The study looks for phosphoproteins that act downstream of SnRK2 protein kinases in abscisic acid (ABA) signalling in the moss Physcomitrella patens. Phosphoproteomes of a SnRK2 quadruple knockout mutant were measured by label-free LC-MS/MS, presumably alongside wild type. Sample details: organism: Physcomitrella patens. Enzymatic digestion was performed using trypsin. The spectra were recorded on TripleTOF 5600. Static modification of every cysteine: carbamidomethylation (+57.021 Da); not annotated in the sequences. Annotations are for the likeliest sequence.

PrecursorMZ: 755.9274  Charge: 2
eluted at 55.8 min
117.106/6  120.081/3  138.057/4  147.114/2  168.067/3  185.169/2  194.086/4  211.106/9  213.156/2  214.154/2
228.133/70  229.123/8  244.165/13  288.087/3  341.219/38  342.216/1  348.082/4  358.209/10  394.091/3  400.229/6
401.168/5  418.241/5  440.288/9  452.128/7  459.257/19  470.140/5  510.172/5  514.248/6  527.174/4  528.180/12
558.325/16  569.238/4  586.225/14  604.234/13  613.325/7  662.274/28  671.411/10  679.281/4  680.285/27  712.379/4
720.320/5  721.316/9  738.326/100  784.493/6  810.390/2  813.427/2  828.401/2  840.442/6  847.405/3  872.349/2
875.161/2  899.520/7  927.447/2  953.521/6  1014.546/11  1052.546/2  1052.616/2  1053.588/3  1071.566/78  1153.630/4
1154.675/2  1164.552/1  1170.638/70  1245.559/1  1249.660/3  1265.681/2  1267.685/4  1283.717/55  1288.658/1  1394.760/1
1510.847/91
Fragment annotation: y(1) = 147.114, y(2) = 244.165, y(3) = 358.209, y(4) = 459.257, y(5) = 558.325, y(6) = 671.411, y(7) = 784.493, y(8) = 899.520, y(9) = 1014.546, y(10) = 1071.566, y(11) = 1170.638, y(12) = 1283.717, b(2) = 228.133, b(3) = 341.219, b(4) = 440.288, b(8) = 840.442, b(9) = 953.521, b(10) = 1052.616, b(11) = 1153.630, b(12) = 1267.685, y(13)-NH3 = 1394.760, b(2)-NH3 = 211.106, b(12)-H2O = 1249.660, prec = 1510.847, int(GDDL) = 401.168
Top hit: VQIVGDDLLVTNPK
Confidence: 99%
Monoisotopic mass: 1509.8403 Da
Precursor error: -0.0 ppm
Intensity explained: 61%
Bonds covered: 12 of 13
Order not fixed by the main ion series: V1-Q2